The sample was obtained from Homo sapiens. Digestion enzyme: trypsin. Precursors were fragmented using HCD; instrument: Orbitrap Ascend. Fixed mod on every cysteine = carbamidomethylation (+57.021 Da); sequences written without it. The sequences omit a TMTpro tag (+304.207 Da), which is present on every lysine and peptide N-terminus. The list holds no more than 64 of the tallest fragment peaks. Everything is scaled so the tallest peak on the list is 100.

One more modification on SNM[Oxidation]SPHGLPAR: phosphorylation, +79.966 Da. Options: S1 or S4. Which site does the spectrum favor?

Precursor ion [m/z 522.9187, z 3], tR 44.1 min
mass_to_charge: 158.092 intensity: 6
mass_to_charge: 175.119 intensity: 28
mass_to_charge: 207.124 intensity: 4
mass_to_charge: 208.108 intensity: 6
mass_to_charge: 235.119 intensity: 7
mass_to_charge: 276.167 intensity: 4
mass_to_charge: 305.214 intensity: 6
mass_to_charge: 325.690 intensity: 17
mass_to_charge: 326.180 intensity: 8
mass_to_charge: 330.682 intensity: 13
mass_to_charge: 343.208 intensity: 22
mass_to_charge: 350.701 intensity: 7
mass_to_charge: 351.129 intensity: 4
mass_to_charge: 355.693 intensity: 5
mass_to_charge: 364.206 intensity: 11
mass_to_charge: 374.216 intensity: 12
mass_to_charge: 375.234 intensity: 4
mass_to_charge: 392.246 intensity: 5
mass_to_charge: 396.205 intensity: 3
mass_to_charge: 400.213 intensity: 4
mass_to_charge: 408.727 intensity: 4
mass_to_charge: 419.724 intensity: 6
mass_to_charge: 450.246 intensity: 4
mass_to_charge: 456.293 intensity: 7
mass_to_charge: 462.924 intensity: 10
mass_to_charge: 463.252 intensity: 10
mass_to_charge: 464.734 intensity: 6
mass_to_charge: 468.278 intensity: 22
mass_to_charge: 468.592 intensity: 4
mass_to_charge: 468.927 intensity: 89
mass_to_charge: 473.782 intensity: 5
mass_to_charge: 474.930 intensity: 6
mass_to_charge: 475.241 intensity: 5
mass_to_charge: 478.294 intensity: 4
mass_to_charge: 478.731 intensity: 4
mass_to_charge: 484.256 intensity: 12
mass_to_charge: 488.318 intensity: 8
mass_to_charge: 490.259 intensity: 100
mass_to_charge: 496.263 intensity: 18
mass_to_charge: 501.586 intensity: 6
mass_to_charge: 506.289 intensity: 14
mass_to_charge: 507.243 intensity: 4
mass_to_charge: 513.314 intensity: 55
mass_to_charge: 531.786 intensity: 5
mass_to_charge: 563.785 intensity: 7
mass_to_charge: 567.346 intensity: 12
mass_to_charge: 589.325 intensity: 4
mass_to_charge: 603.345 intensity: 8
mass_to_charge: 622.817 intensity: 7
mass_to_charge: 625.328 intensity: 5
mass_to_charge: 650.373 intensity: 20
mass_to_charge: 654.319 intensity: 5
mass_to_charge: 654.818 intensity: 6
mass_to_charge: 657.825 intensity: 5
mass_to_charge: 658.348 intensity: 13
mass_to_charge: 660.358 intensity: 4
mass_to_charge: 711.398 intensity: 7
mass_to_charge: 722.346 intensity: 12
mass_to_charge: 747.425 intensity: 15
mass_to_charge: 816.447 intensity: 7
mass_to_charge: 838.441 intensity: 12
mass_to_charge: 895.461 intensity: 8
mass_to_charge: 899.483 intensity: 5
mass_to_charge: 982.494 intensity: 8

b1 at 392.246 and b2 at 506.289 can be matched with the modification on S4, but not with it on S1. S4 bears the modification, and the peptide is SNM[Oxidation]S[Phospho]PHGLPAR.

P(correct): 99%
Interpreted peaks:
| m/z | ion |
|---|---|
| 158.092 | y1-17 |
| 175.119 | y1 |
| 207.124 | PH-28 internal |
| 235.119 | PH internal |
| 305.214 | tag ion |
| 325.690 | y6^2 |
| 326.180 | y3-17 |
| 343.208 | y3 |
| 374.216 | y7^2 |
| 392.246 | b1 |
| 408.727 | y8-98^2 |
| 456.293 | y4 |
| 478.294 | a2 |
| 478.731 | b6-98^2 |
| 490.259 | precursor-98^3 |
| 501.586 | precursor-64^3 |
| 506.289 | b2 |
| 507.243 | b7-98^2 |
| 513.314 | y5 |
| 563.785 | b8-98^2 |
| 589.325 | b3-64 |
| 625.328 | a3 |
| 650.373 | y6 |
| 722.346 | b4-98 |
| 747.425 | y7 |
| 816.447 | y8-98 |